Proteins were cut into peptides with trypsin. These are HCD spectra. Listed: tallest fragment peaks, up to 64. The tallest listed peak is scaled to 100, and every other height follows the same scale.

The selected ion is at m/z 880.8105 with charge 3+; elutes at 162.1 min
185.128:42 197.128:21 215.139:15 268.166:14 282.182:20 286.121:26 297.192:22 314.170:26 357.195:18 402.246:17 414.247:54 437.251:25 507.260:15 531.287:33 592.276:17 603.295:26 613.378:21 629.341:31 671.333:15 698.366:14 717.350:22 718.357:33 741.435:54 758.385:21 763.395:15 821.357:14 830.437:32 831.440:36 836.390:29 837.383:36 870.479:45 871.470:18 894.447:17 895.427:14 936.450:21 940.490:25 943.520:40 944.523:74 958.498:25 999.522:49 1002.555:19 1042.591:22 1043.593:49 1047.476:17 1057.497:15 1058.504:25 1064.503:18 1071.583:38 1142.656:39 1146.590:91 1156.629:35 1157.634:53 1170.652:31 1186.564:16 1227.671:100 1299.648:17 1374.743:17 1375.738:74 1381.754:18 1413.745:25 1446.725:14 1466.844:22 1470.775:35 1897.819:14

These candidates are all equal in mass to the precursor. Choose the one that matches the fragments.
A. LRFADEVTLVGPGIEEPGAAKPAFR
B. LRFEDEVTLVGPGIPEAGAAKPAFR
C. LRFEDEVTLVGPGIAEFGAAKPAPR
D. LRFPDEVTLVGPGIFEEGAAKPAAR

Best fit: D
Tally of matched b and y ions: 1 for A, 3 for B, 3 for C and 15 for D.

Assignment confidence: 0.99
Assigned peaks:
m/z 1227.67: b11
m/z 1146.59: y11
m/z 414.25: y4
m/z 741.44: y8
m/z 1043.59: a9
m/z 999.52: y10
m/z 870.48: y9
m/z 1142.66: a10
m/z 1071.58: b9
m/z 1470.78: y15
m/z 629.34: b5
m/z 1170.65: b10
m/z 940.49: b8-18
m/z 1413.75: y14
m/z 958.50: b8
m/z 297.19: internal AKP
m/z 758.39: b6
m/z 613.38: y6
m/z 1381.75: b13
m/z 698.37: y14-18^2+
m/z 268.17: internal PGI
Apparently also in the isolation window: MGPVFANVILADEINR [z=2] - b3 286.12, y3 402.25, y4 531.29, b6 603.30, y6 717.35, y7 830.44, y8 943.52, y9 1042.59, y10 1156.63, y12 1374.74